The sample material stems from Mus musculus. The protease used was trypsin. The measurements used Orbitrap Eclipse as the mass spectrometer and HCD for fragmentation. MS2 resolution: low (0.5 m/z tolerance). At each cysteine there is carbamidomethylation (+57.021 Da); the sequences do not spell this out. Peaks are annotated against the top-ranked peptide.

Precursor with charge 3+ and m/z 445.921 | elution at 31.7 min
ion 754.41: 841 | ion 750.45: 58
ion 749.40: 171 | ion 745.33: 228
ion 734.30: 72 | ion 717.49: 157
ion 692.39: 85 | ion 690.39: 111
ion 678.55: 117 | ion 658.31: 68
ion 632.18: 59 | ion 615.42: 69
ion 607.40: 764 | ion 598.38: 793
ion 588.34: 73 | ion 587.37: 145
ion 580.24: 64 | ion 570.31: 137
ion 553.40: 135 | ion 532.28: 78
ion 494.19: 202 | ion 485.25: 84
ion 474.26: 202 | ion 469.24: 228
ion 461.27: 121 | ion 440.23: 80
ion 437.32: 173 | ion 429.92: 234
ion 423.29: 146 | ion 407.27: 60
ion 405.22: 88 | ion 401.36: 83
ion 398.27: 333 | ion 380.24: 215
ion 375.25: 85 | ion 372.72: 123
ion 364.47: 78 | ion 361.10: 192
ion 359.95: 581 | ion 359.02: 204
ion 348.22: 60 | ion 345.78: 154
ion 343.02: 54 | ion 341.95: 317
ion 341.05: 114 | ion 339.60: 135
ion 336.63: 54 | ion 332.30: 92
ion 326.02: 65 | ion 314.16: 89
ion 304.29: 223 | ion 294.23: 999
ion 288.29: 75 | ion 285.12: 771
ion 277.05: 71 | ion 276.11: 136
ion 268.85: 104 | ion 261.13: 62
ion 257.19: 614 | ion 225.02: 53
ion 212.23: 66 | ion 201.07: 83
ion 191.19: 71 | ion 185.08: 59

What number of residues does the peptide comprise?
Length: 12 residues.

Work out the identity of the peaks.
b4++	268.85
b2	294.23
b5++ or y2	304.29
b7++	375.25
b3	407.27
prec-H2O+++	440.23
y4	474.26
y5-NH3	570.31
y5	587.37
y5 M+1	588.34
b5	607.40
y6	658.31
b7	749.40
b7 M+1	750.45

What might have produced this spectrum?
  RHLEAAALLGER [high, 99%]

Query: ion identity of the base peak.
m/z 294.23 = b2; the first 2 residues (RH), charge 1+.